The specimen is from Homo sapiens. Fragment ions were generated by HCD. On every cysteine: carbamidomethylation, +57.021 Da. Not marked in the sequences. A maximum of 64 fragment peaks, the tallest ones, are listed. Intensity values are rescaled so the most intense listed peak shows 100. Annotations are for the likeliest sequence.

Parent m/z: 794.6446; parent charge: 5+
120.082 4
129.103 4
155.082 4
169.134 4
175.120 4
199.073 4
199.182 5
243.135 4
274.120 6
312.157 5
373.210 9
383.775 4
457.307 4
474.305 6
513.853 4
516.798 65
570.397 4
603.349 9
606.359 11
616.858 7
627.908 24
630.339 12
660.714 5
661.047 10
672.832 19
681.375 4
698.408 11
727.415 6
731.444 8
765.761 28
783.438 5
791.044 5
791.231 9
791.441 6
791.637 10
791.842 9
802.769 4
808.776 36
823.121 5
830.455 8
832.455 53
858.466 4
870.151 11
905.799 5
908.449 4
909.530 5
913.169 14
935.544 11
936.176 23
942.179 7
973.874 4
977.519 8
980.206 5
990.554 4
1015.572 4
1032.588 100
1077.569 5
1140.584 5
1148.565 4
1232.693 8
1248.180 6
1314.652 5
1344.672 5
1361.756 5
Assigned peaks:
175.120 → y1
474.305 → y4
603.349 → y5
731.444 → y6
935.544 → y8
1032.588 → y9
516.798 → y9++
616.858 → y11++
1361.756 → y12
681.375 → y12++
905.799 → y24+++
383.775 → b6++
457.307 → b7++
513.853 → b8++
570.397 → b9++
627.908 → b10++
606.359 → b15+++
660.714 → b16+++
698.408 → b17+++
727.415 → b18+++
765.761 → b19+++
808.776 → b20+++
1248.180 → b21++
832.455 → b21+++
870.151 → b22+++
913.169 → b23+++
942.179 → b24+++
791.044 → parent-H2O^5
791.231 → parent-NH3^5
155.082 → int PG
243.135 → int LE
120.082 → Imm-F
661.047 → b16+++ isotope
Hits: {"RRKLLVFLLDGFRSDYISDEALESLPGFKEIVSR": "firm, 99%"}
Error: +8.6 ppm
Explained intensity: 70%
Bonds covered: 21 of 33
Protein's organism: Homo sapiens
Measured neutral mass: 3968.187 Da
Residues the ladder does not order: R1-V6, G11-D15, G27-F28, I31-S33